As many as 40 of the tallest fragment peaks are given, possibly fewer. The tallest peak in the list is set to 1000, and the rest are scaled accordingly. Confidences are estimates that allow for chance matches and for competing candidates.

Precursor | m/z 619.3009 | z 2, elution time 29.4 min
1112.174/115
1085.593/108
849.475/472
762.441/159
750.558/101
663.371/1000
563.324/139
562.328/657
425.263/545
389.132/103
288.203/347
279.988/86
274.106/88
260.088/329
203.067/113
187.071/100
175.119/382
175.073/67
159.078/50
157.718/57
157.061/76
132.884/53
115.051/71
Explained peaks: {"175.119": "y1", "288.203": "y2", "425.263": "y3", "562.328": "y4", "663.371": "y5", "762.441": "y6", "849.475": "y7", "203.067": "b2", "260.088": "b3", "389.132": "b4", "175.073": "a2", "159.078": "int GE-CO", "187.071": "int GE", "274.106": "int GES"}
Assignment: SDGESVTHHIR
Estimated probability: 99%
Calculated mass: 1236.5847 Da
Protein: Guanine nucleotide-binding protein-like 1 (GNL1, P36915)
Residues: 51-61
Measured neutral mass: 1236.587 Da
Order taken from the database: S1-D2

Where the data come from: The sample was prepared from Homo sapiens. Fragmentation = HCD.